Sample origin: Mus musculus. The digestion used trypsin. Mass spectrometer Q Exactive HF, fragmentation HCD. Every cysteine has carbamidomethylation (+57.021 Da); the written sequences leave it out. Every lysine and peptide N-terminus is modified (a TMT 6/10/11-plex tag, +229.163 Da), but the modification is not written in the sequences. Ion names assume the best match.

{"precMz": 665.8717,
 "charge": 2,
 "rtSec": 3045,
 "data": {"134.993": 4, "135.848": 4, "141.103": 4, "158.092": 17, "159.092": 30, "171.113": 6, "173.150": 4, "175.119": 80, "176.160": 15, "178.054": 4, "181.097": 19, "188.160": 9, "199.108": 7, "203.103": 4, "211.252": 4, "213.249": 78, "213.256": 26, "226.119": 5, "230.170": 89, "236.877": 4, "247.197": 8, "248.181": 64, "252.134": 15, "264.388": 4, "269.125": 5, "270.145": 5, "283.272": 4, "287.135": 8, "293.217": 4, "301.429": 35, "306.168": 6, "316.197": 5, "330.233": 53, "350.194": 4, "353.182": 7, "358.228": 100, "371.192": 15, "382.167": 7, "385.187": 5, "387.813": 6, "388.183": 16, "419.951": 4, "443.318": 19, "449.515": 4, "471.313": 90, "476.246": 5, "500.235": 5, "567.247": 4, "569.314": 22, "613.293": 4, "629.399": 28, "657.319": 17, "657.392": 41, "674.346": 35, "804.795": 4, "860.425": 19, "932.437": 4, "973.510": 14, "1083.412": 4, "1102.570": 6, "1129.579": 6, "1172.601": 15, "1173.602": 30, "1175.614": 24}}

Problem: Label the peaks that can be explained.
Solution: y1 175.119, y4 476.246, y6 674.346, y7 860.425, y8 973.510, b1 358.228, b2 471.313, b3 657.392, y1-NH3 158.092, y2-NH3 287.135, y3-NH3 388.183, y6-NH3 657.319, a1 330.233, a2 443.318, a3 629.399, internal PT-CO 171.113, internal PT-H2O 181.097, internal PT 199.108, internal PTA-H2O 252.134, internal PTA 270.145, internal PTAT 371.192, internal WPT 385.187, internal PTATE 500.235, Imm-W 159.092, intact tag 230.170

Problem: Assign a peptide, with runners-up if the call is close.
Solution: QLWPTATER
Reliability: 0.98
Other contenders: none

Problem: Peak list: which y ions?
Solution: y1, y4, y6, y7 and y8.

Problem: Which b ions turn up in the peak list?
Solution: b1, b2 and b3.

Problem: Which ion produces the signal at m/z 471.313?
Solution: The ion b2 accounts for m/z 471.313: the first 2 residues (QL), charge 1+.

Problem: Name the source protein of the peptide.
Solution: Phospholipid-transporting ATPase IH (Atp11a, P98197), residues 1102 to 1110 (other genes whose proteins hold it: 1).